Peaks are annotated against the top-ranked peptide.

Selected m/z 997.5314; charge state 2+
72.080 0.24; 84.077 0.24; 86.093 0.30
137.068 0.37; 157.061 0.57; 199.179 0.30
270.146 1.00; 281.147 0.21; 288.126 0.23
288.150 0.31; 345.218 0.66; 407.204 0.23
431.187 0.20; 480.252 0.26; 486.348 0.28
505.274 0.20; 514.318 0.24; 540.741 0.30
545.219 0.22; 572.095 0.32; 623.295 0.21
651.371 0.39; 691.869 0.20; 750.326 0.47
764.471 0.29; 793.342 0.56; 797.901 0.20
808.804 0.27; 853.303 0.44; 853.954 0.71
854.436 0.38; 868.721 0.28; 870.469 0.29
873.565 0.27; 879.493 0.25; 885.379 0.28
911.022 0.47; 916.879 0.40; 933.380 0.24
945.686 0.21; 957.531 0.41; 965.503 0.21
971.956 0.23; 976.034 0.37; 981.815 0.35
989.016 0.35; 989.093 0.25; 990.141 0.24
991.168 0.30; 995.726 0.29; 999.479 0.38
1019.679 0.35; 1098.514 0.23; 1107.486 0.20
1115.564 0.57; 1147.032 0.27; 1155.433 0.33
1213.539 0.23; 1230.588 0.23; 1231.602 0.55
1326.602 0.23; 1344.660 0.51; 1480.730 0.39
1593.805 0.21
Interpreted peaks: 86.093: imm(L/I), 157.061: b2-H2O, 270.146: b3-H2O, 288.150: b3, 345.218: y3, 514.318: b5, 651.371: b6, 764.471: b7, 853.954: y16 2+, 870.469: y8, 879.493: b8, 989.016: prec-NH3 2+, 1115.564: y11, 1213.539: y12-NH3, 1230.588: y12, 1480.730: y14, 1593.805: y15
Top candidate: SSLLLHIDGTSPIAEDIGR (90%)
Elemental formula: C86H144N24O30
Calculated monoisotopic mass: 1993.0480 Da
Precursor error: +0.1 ppm
Matched intensity: 33%
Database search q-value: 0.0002
Neutral mass: 1993.048 Da
Order taken from the database: S1-L3, G9-S11, P12-D16, I17-R19

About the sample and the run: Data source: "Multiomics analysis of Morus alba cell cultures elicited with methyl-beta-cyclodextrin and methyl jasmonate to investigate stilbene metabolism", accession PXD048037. Sample source (organism): Morus alba. Conditions of this sample: material: suspension culture cells; extract: total protein, phenol extraction, tryptic digest. Digested with trypsin. Fragmentation by CID; spectra measured on 6550 iFunnel Q-TOF LC/MS.